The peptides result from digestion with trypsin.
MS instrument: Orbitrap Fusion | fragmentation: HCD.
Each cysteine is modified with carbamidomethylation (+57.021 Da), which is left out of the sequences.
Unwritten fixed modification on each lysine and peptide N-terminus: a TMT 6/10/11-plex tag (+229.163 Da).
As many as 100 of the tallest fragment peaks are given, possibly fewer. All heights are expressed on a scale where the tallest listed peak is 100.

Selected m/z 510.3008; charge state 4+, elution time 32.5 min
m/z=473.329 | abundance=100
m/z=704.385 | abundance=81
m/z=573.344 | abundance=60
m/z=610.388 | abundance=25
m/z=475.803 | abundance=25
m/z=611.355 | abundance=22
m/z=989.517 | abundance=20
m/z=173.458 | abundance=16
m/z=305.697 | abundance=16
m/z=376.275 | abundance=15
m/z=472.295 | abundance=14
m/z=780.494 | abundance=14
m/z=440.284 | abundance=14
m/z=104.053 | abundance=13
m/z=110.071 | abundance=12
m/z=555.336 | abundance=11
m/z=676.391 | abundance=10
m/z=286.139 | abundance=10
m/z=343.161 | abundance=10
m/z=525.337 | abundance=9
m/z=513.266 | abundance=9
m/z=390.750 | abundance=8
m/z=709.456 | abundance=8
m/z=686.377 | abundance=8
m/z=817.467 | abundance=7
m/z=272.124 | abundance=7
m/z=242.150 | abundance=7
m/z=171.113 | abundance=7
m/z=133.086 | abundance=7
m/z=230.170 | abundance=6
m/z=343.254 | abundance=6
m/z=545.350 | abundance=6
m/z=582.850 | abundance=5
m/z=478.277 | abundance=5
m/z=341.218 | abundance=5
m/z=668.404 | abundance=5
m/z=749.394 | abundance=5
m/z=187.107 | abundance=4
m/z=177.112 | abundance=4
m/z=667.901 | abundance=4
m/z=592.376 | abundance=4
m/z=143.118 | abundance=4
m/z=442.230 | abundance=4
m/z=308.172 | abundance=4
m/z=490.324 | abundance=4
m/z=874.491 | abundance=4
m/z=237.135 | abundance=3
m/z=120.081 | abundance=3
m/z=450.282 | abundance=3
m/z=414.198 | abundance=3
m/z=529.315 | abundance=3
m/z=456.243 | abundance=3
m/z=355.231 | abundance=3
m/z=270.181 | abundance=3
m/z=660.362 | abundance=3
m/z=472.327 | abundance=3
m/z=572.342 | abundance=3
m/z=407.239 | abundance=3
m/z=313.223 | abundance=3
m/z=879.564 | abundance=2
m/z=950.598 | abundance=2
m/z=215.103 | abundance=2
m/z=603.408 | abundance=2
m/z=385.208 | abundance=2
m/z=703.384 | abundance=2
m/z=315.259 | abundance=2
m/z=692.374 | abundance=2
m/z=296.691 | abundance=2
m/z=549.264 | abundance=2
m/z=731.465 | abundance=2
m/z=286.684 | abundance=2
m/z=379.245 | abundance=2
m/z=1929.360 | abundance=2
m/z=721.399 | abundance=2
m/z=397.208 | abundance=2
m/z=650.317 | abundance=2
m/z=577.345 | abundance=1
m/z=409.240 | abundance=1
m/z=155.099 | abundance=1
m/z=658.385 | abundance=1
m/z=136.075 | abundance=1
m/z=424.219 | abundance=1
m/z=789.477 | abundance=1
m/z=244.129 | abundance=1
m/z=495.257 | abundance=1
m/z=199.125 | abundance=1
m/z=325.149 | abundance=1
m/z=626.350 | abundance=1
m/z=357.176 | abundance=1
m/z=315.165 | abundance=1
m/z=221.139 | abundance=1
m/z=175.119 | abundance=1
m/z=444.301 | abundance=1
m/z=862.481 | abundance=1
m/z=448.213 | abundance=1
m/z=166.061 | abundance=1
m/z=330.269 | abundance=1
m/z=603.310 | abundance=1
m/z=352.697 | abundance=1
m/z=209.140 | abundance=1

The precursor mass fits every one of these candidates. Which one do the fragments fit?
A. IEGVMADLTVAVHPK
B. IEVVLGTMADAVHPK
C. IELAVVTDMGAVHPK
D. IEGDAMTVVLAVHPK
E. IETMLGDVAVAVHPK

E, namely IETMLGDVAVAVHPK.

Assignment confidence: 0.99
Identified fragments:
473.329  y2
704.385  b4
573.344  b3
610.388  y3
475.803  y7++
611.355  y10++
989.517  b7
305.697  y3++
376.275  y1
472.295  b2
780.494  y5
440.284  y6++
104.053  M immonium
110.071  H immonium
555.336  b3-H2O
676.391  a4
286.139  internal LGD
343.161  internal GDVA
525.337  y8++
390.750  y5++
709.456  y4
686.377  b4-H2O
817.467  b5
272.124  internal GDV
242.150  internal AVA
171.113  internal LG
230.170  tag ion
343.254  b1
545.350  a3
582.850  y9++
341.218  internal VAVA
668.404  y11++ isotope
187.107  internal DV-CO
667.901  y11++
592.376  y3-H2O
143.118  internal LG-CO
308.172  internal AVH
874.491  b6
237.135  internal VH
355.231  y4++
270.181  internal VAV
407.239  internal VAVH
879.564  y6
950.598  y7
215.103  internal DV
385.208  internal LGDV
315.259  a1
789.477  a5
444.301  a2
209.140  internal VH-CO